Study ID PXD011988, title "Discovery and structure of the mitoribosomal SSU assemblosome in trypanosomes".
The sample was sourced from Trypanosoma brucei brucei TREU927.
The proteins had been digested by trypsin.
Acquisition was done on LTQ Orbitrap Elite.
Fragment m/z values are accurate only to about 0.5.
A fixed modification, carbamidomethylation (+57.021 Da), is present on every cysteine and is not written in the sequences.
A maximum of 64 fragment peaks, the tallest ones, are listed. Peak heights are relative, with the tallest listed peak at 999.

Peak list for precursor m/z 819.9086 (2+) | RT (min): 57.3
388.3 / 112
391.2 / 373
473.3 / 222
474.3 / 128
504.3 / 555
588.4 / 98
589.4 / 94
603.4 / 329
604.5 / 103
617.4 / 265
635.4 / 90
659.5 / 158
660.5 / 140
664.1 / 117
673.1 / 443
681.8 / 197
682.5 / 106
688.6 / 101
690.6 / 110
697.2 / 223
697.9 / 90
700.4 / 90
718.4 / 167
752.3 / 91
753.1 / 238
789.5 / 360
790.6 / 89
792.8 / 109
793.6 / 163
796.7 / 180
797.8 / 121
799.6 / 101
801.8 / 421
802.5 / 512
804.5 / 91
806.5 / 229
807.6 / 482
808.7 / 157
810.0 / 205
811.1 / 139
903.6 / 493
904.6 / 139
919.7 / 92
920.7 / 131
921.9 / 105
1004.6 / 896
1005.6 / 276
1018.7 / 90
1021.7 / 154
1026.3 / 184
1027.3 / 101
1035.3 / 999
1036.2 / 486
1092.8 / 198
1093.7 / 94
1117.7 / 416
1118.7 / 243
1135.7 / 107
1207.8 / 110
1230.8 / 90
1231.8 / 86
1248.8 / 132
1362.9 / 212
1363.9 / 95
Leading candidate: FESGTLTNWVLSER (0.99)
PTMs: none
Chemical formula: C73H111N19O24
Precursor mass error: -1.4 ppm
Matched intensity: 42%
Protein match: Uncharacterized protein (Tb09.211.2530, Q38DQ3)
Position in protein: 146-159
Species: Trypanosoma brucei
Ions assigned:
| m/z | ion |
|---|---|
| 391.2 | y3 |
| 504.3 | y4 |
| 603.4 | y5 |
| 789.5 | y6 |
| 903.6 | y7 |
| 1004.6 | y8 |
| 1117.7 | y9 |
| 1362.9 | y12 |
| 635.4 | b6 |
| 1135.7 | b10 |
| 1248.8 | b11 |
| 673.1 | y12-H2O++ |
| 617.4 | b6-H2O |
| 718.4 | b7-H2O |
| 604.5 | y5 13C |
| 790.6 | y6 13C |
| 904.6 | y7 13C |
| 1005.6 | y8 13C |
| 1118.7 | y9 13C |
| 1363.9 | y12 13C |